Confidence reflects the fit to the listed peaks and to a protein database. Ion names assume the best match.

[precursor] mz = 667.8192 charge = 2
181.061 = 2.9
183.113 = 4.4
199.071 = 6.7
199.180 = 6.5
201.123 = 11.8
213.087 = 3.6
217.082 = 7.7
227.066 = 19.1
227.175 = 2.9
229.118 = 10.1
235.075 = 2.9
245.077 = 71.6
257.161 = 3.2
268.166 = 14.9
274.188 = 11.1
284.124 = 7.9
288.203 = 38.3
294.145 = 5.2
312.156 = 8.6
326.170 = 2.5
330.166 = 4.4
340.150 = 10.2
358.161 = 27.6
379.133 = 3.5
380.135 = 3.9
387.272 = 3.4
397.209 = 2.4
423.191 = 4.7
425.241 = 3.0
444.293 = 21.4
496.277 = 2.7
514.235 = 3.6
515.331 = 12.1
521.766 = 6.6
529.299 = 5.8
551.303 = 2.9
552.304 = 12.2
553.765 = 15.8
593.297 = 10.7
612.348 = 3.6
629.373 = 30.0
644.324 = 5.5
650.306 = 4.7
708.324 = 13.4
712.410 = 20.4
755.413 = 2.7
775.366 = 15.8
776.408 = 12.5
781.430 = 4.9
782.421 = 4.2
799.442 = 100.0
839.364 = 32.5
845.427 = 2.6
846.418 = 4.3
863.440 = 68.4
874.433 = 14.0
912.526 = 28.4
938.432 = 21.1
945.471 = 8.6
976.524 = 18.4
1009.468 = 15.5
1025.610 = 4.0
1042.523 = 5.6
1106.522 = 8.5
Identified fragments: 839.36: y7, 938.43: y8, 553.77: y10++, 775.37: y7-CH4SO, 1009.47: y9, 874.43: y8-CH4SO, 708.32: y6, 201.12: a2, 593.30: y5, 229.12: b2, 945.47: y9-CH4SO, 1106.52: y10, 521.77: y10-CH4SO++, 529.30: y5-CH4SO, 1042.52: y10-CH4SO, 644.32: y6-CH4SO, 423.19: y3, 496.28: b5, 326.17: b3, 397.21: b4
Proposed peptide: LDPAVMDGLM(ox)EK
Est. probability: 99%
Other candidates: none
Monoisotopic mass: 1333.6258 Da
Bond coverage: 7 of 11
Source protein: Hydrolase, haloacid dehalogenase-like family (CT1315, Q8KCU5)
Organism: Chlorobaculum tepidum
Order taken from the database: L1-D2, G8-L9, M10-K12
Probably mixed in: EDLLSM(ox)NAGIVR/2 at m/z 667.34, with 245.08: b2, 274.19: y2, 358.16: b3, 387.27: y3, 444.29: y4, 515.33: y5, 629.37: y6, 776.41: y7, 863.44: y8, 976.52: y9

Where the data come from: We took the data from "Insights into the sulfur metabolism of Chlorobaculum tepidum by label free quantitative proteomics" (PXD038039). Organism(s): Chlorobaculum tepidum TLS. The protease used was trypsin. The data were collected using HCD fragmentation.